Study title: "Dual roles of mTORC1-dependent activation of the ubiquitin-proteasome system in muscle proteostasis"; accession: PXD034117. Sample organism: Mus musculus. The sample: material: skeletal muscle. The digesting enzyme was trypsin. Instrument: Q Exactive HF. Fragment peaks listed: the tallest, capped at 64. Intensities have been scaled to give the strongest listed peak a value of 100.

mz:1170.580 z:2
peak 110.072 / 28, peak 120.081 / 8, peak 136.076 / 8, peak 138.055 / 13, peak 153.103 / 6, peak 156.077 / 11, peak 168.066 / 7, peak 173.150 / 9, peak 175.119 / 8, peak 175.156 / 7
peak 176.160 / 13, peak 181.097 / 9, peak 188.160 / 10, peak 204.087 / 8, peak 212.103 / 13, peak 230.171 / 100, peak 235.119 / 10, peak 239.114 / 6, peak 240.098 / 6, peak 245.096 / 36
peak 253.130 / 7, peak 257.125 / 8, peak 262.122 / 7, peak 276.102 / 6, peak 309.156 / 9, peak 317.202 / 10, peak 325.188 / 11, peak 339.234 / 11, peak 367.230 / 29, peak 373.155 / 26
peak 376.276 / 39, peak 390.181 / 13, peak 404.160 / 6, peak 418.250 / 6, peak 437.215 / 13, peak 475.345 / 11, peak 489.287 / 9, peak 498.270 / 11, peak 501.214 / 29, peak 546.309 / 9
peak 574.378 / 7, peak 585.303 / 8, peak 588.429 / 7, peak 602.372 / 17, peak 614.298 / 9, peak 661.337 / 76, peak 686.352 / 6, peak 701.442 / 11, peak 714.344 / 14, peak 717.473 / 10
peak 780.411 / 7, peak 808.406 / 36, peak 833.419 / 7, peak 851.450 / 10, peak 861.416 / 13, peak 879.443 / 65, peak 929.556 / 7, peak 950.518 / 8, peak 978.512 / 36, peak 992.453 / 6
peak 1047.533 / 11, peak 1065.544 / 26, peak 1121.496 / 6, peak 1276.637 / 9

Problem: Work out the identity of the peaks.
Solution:
mz,ion
110.072,immonium H
120.081,immonium F
230.171,cleaved tag
339.234,a1
367.230,b1
376.276,y1
475.345,y2
498.270,b2
585.303,b3
588.429,y3
686.352,a4
714.344,b4
717.473,y4
833.419,a5
861.416,b5
992.453,b6
1121.496,b7

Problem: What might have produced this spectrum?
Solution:
- (tmt)-HMSEFMEC(cam)NLDELVK(tmt) (firm)

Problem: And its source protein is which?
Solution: Proteasome subunit alpha type-1 (Psma1, Q9R1P4), residues 175 to 189.

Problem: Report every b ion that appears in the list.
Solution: b1, b2, b3, b4, b5, b6 and b7.

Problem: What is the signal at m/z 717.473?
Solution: m/z 717.473 is y4: the last 4 residues (ELVK), charge 1+.